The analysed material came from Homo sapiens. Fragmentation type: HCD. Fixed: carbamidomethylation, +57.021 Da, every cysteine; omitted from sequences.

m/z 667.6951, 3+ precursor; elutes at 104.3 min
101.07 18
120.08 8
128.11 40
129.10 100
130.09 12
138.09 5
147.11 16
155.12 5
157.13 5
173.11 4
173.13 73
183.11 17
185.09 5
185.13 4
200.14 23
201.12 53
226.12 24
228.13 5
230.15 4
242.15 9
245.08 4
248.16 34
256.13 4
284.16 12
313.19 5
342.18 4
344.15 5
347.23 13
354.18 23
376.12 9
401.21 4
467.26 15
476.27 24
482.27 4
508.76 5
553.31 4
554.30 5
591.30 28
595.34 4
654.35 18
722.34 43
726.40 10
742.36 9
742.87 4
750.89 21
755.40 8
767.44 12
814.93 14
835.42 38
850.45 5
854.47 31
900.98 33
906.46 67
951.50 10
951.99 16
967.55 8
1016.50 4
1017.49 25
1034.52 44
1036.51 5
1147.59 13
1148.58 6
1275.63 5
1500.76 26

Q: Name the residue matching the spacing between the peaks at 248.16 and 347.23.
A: The peaks are 99.07 apart, matching valine (V) with residue mass 99.07.

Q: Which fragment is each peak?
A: 101.07 imm(Q) | 129.10 y(1)-18 | 130.09 y(1)-17 | 147.11 y(1) | 157.13 int AL-28 | 173.13 a(2) | 183.11 b(2)-18 | 185.13 int AL | 200.14 int AK | 201.12 b(2) | 226.12 int PQ | 230.15 y(2)-18 | 242.15 b(5)-18^2 | 245.08 int DE | 248.16 y(2) | 284.16 b(3)-18 | 313.19 int IQA | 344.15 int DEV | 347.23 y(3) | 354.18 int PQQ | 376.12 int MDE | 467.26 int PQQI | 476.27 y(4) | 482.27 int KPQQ | 508.76 y(9)-18^2 | 591.30 y(5) | 722.34 y(6) | 726.40 b(7) | 742.36 y(13)-17^2 | 750.89 y(13)^2 | 814.93 y(14)^2 | 835.42 y(7) | 850.45 y(15)^2 | 854.47 b(8) | 900.98 y(16)^2 | 906.46 y(8) | 951.50 y(17)^2 | 967.55 b(9) | 1016.50 y(9)-18 | 1017.49 y(9)-17 | 1034.52 y(9) | 1147.59 y(10) | 1500.76 y(13)

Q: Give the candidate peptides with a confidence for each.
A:
1) VTTAKPQQIQALMDEVTK, probability 99%

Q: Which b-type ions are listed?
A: b2, b7, b8 and b9.

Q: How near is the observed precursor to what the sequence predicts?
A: From the calculated m/z, 667.6944, an error of +1.1 ppm follows.